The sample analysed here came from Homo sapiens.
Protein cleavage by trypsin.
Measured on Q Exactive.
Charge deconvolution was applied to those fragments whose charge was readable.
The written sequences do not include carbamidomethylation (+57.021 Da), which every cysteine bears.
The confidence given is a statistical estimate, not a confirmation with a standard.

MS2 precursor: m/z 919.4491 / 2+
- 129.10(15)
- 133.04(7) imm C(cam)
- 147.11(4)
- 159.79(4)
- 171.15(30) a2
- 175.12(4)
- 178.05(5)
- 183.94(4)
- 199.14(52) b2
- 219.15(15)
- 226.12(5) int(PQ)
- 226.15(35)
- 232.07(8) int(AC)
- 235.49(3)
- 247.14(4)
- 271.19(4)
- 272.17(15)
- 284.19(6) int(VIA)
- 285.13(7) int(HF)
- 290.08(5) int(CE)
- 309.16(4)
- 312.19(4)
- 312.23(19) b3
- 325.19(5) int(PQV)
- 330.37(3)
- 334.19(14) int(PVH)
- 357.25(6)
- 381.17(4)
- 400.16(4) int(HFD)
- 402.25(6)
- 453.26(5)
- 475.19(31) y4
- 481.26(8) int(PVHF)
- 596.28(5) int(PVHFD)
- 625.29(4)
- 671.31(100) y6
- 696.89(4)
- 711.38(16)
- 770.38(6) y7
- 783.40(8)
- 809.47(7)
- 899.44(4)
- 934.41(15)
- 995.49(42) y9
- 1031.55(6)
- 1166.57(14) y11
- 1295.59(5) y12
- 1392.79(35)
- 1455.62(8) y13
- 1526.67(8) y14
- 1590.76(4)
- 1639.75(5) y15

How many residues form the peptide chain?
The peptide is 17 residues long.

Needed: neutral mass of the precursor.
1836.884 Da, the result of (m/z minus 1.00728) times 2.

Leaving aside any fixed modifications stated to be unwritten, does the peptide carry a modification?
Negative.

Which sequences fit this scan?
#1 VVIACEGNPQVPVHFDG - high

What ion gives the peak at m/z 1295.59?
For m/z 1295.59, the assignment is y12: the last 12 residues (EGNPQVPVHFDG), charge 1+.

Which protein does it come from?
Ribonuclease 4 (RNASE4, P34096), residues 131 to 147.

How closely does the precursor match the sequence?
The mass error is +0.4 ppm, as the calculated m/z is 919.4487.